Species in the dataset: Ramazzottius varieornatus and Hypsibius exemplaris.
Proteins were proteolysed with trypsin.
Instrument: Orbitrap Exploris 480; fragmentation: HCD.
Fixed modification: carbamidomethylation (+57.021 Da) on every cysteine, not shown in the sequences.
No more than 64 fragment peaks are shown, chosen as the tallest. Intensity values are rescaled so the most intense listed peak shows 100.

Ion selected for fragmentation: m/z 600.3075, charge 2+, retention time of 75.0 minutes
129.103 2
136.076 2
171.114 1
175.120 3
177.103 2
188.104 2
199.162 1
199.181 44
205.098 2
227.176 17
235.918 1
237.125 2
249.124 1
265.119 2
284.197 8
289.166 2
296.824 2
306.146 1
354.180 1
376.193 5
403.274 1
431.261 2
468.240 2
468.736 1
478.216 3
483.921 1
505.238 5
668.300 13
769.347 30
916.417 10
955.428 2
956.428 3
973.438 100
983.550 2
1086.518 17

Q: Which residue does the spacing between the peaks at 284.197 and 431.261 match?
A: Measured gap 147.064 versus residue mass 147.068: a match to phenylalanine (F).

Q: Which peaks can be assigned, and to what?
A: immonium Y at 136.076, int. LG at 171.114, y1 at 175.120, int. GF-28 at 177.103, a2 at 199.181, int. GF at 205.098, b2 at 227.176, int. TY-28 at 237.125, int. FT at 249.124, int. TY at 265.119, b3 at 284.197, int. GFT at 306.146, y3 at 376.193, b4 at 431.261, y8-18^2+ at 478.216, y4 at 505.238, y5 at 668.300, y6 at 769.347, y7 at 916.417, y8-18 at 955.428, y8 at 973.438, y9 at 1086.518

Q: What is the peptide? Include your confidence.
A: ILGFTYESNR, probability 99%

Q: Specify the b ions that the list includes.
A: b2, b3 and b4.

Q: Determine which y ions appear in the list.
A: y1, y3, y4, y5, y6, y7, y8 and y9.